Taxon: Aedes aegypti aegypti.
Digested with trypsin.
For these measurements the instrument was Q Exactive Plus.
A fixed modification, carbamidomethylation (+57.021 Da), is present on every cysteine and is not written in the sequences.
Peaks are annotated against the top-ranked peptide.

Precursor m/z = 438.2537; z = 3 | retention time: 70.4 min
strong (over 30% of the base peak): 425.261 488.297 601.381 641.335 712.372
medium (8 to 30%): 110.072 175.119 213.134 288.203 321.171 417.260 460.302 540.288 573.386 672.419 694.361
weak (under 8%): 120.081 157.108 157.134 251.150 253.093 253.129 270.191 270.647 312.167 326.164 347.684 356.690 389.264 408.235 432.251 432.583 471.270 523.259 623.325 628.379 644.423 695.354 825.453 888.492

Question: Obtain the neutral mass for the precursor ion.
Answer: A neutral mass of 1311.739 Da follows from (m/z − 1.00728) × 3.

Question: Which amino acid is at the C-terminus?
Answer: Arginine [R].

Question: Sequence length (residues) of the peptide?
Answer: Residue count: 11.

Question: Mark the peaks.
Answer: y1 +R = 175.12; y2 +L = 288.20; y3 +H = 425.26; y3^2 = 213.13; y4 +D = 540.29; y4^2 = 270.65; y5 +T = 641.34; y5^2 = 321.17; y6 +A = 712.37; y6^2 = 356.69; y7 +I = 825.45; b2 +RL = 270.19; b3 +F = 417.26; b4 +A = 488.30; b5 +I = 601.38; b6 +A = 672.42; b8 +TD = 888.49; y1-18 = 157.11; y3-17 = 408.24; y4-17 = 523.26; y5-18 = 623.33; y5-18^2 = 312.17; y6-18 = 694.36; y6-18^2 = 347.68; b4-17 = 471.27; a3 = 389.26; a4 = 460.30; a5 = 573.39; a6 = 644.42; precursor-18^3 = 432.25; precursor-17^3 = 432.58; int. HL = 251.15; int. DH = 253.09; H immonium = 110.07; F immonium = 120.08

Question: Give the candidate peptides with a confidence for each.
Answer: RLFAIATDHLR (confident)

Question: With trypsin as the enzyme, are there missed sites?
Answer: Yes; the enzyme missed 1, after R1.

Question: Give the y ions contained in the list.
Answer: y1, y2, y3, y4, y5, y6 and y7.

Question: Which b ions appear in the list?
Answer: b2, b3, b4, b5, b6 and b8.

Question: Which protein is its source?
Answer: AAEL007096-PA (AaeL_AAEL007096, A0A1S4FFM5), residues 255 to 265; it is shared, with other genes numbering 1.